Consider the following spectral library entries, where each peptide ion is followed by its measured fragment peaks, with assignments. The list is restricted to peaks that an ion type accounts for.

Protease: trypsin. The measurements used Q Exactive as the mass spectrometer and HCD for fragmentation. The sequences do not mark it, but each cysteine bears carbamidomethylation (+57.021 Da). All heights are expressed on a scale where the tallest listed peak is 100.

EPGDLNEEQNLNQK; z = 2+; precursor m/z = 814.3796
102.056:2 a1
129.103:9 y1-18
130.087:6 y1-17
145.061:2 int(GD-28)
147.113:14 y1
173.056:3 int(GD)
199.108:6 a2
209.092:29 b2-18
226.082:3 int(NE-18)
227.105:2 b2
228.134:3 int(LN)
243.109:4 int(QN)
244.093:2 int(NE)
257.162:6 y2-18
258.144:11 y2-17
270.108:3 int(PGD)
275.170:13 y2
286.139:2 int(GDL)
372.189:7 y3-17
381.141:100 b4-18
389.215:31 y3
494.226:20 b5-18
502.301:10 y4
608.268:3 b6-18
616.344:14 y5
626.283:2 b6
727.369:7 y6-17
737.303:15 b7-18
744.406:13 y6
749.861:7 y13^2
855.419:3 y7-18
856.426:6 y7-17
866.343:2 b8-18
873.445:21 y7
884.372:2 b8
984.474:7 y8-18
985.457:8 y8-17
1002.489:21 y8
1098.520:3 y9-18
1099.514:13 y9-17
1116.530:35 y9
1221.539:2 b11-18
1229.624:11 y10
1401.649:6 y12
Estimated probability: 99%

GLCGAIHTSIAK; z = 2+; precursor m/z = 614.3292
110.071:24 immonium H
129.103:45 y1-18
130.086:28 y1-17
133.043:100 immonium C(cam)
143.118:98 a2
147.113:49 y1
171.113:34 b2
200.140:6 y2-18
201.124:5 y2-17
218.061:5 int(CG)
218.150:35 y2
242.151:6 int(GAI)
289.096:23 int(CGA)
331.143:20 b3
418.268:19 y4
431.208:20 a5
441.199:6 b5-18
449.264:6 y9^2
459.208:30 b5
519.314:22 y5
520.268:19 y10-18^2
520.768:22 y10-17^2
529.277:88 y10^2
585.822:7 y11^2
638.360:6 y6-18
656.375:54 y6
681.355:5 a7
709.335:4 b7
769.451:32 y7
840.492:19 y8
897.525:70 y9
992.497:14 b10-18
1010.505:6 b10
1039.527:5 y10-18
1040.505:16 y10-17
1057.548:49 y10
1081.538:8 b11
Estimated probability: 99%

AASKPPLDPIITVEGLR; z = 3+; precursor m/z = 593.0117
102.055:6 immonium E
115.087:23 a2
143.082:18 b2
143.118:12 int(GL-28)
171.113:8 int(GL)
173.129:10 int(TV-28)
175.119:19 y1
183.149:29 int(PL-28)
187.144:32 int(IT-28)
197.128:7 int(IT-18)
199.181:10 int(II-28)
201.123:11 int(TV)
211.144:17 int(PL)
212.103:5 b3-18
215.139:12 int(IT)
216.135:15 int(SK)
227.175:5 int(II)
230.113:3 b3
286.141:3 int(VEG)
326.171:6 int(PLD)
345.225:22 y3
390.715:3 b8^2
423.224:38 int(PPLD)
430.237:6 b9-18^2
439.243:17 b9^2
474.269:29 y4
499.305:7 y9^2
573.336:25 y5
648.367:3 b7-17
665.396:7 b7
674.384:97 y6
710.420:18 y13^2
762.416:18 b8-18
780.425:64 b8
787.469:100 y7
900.554:12 y8
990.564:24 b10
997.608:14 y9
Estimated probability: 99%

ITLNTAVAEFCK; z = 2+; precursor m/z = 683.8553
102.056:11 immonium E
120.081:34 immonium F
129.103:28 y1-18
130.087:10 y1-17
133.043:6 immonium C(cam)
143.118:13 int(AV-28)
147.113:19 y1
171.113:6 int(AV)
187.145:100 a2
197.129:57 b2-18
198.088:4 int(NT-18)
200.140:7 int(LN-28)
215.139:81 b2
216.098:19 int(NT)
228.135:26 int(LN)
272.162:3 int(TAV)
282.146:4 int(VAE-18)
287.136:10 int(NTA)
289.133:3 y2-18
300.158:7 int(VAE)
307.144:41 y2
308.108:4 int(FC)
310.213:32 b3-18
311.173:13 int(TLN-18)
329.183:21 int(TLN)
386.203:7 int(NTAV)
400.221:4 int(LNTA)
442.270:4 b4
454.213:52 y3
511.247:10 y9-18^2
525.305:4 b5-18
567.783:9 y10-18^2
568.284:10 y10-18^2 13C
583.253:29 y4
654.292:79 y5
753.362:71 y6
824.397:73 y7
907.438:7 y8-18
925.447:65 y8
1022.466:23 y9-17
1039.489:87 y9
1135.555:15 y10-17
1152.573:56 y10
1236.587:7 y11-17
1253.621:23 y11
Estimated probability: 99%

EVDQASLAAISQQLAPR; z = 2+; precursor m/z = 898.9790
101.072:2 immonium Q
175.119:15 y1
200.103:4 int(QA)
201.124:13 a2
211.108:5 b2-18
229.118:7 b2
244.093:21 int(DQ)
255.147:4 y2-17
272.172:49 y2
315.130:10 int(DQA)
326.135:9 b3-18
343.162:12 int(VDQ)
343.209:30 y3
344.151:2 b3
414.197:4 int(VDQA)
456.295:8 y4
457.239:1 int(ISQQ)
472.206:5 b4
515.247:5 a5
525.229:15 b5-18
526.221:5 b5-17
543.240:15 b5
584.355:10 y5
612.265:10 b6-18
630.273:6 b6
712.408:16 y6
718.408:2 y14-18^2
725.350:11 b7-18
743.360:2 b7
796.385:8 b8-18
799.443:79 y7
814.396:8 b8
867.424:6 b9-18
885.429:9 b9
912.525:52 y8
980.507:2 b10-18
983.564:81 y9
998.514:2 b10
1054.601:100 y10
1167.686:32 y11
1254.717:69 y12
1325.756:32 y13
1453.798:2 y14
1568.832:5 y15
Estimated probability: 99%

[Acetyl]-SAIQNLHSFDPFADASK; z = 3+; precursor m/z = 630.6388
101.071:21 immonium Q
102.055:17 a1
110.072:42 immonium H
120.081:100 immonium F
129.103:32 y1-18
130.050:5 b1
130.086:17 y1-17
147.113:30 y1
157.134:49 int(AI-28)
159.077:4 int(AS)
183.077:51 b2-18
185.128:14 int(AI)
201.087:15 b2
225.098:7 int(HS)
234.145:22 y2
237.123:13 y5-18^2
242.150:14 int(IQ)
243.108:14 int(QN)
251.151:5 int(LH)
286.176:20 a3
305.184:23 y3
314.171:16 b3
338.182:6 int(LHS)
356.193:17 int(IQN)
365.193:5 int(NLH)
368.188:20 y7^2
420.208:21 y4
431.193:14 int(DPFA)
487.194:13 int(HSFD)
491.250:19 y5
602.279:14 y11-18^2
611.282:14 y11^2
638.313:17 y6
658.818:5 y12-18^2
716.335:11 y13-17^2
724.846:19 y13^2
735.369:94 y7
779.866:27 y14-18^2
780.365:67 y14-17^2
788.871:24 y14^2
845.414:15 y15^2
850.395:18 y8
997.458:12 y9
1084.493:35 y10
1221.547:19 y11
Estimated probability: 99%